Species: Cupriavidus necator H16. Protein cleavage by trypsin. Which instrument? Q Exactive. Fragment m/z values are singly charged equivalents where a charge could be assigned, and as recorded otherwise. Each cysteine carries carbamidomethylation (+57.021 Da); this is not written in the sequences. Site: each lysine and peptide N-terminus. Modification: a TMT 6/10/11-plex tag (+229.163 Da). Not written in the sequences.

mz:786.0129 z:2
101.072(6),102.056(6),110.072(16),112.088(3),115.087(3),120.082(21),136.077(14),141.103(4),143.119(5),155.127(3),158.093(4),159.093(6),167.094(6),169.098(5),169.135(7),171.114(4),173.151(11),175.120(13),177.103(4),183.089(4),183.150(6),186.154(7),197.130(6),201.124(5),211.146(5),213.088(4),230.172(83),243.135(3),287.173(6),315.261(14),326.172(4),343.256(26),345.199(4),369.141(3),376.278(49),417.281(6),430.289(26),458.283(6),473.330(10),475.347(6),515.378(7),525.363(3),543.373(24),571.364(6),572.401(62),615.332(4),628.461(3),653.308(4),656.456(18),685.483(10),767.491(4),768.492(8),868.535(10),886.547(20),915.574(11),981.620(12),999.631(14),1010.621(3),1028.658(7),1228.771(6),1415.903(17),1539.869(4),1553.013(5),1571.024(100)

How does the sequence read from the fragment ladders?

Charge 2+ and m/z 786.0129 put the neutral mass of the precursor at 1570.011 Da.

y ions, from the C-terminus, starting at water plus a proton (19.018):
y1 376.278: +357.260 = K(+229.16)
y2 475.347: +99.069 = V
y3 572.401: +97.054 = P
y4 685.483: +113.082 = L/I
y6 915.574: +230.091 = a gap, perhaps E + T, or M + V
y7 1028.658: +113.084 = L/I
y9 1228.771: +200.113 = a gap, perhaps L/I + S, or T + V
The last y ion falls 342.25 short of MH+, which corresponds to L/I with the terminal +229.16

b ladder, read from the N-terminal end, beginning with a proton (1.007):
b1 343.256: +342.249 = L/I with the terminal +229.16
b2 430.289: +87.033 = S
b3 543.373: +113.084 = L/I
b4 656.456: +113.083 = L/I
b6 886.547: +230.091 = a gap, perhaps E + T, or M + V
b7 999.631: +113.084 = L/I
Interval from the last b ion to the full peptide (MH+ less H2O): 553.38 = an open gap

What the steps support is LSLL[230.091 Da]LPVK; they leave the rest open. I and L are not distinguished.

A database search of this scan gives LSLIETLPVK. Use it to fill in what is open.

The gap of 230.091 is ET, calculated 230.090.
Calculated mass 1570.011 Da; observed 1570.011 Da.

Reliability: 99%
Fragment matches: 1571.024 [parent], 230.172 [cleaved tag], 572.401 [y3], 376.278 [y1], 343.256 [b1], 430.289 [b2], 543.373 [b3], 886.547 [b6], 656.456 [b4], 315.261 [a1], 999.631 [b7], 981.620 [b7-H2O], 915.574 [y6], 868.535 [b6-H2O], 685.483 [y4], 515.378 [a3], 169.135 [internal PV-CO], 1028.658 [y7], 1228.771 [y9], 102.056 [imm(E)], 475.347 [y2], 183.150 [internal LP-CO], 197.130 [internal PV], 201.124 [internal SL], 211.146 [internal LP], 767.491 [b5-H2O], 525.363 [b3-H2O], 243.135 [internal IE], 628.461 [a4]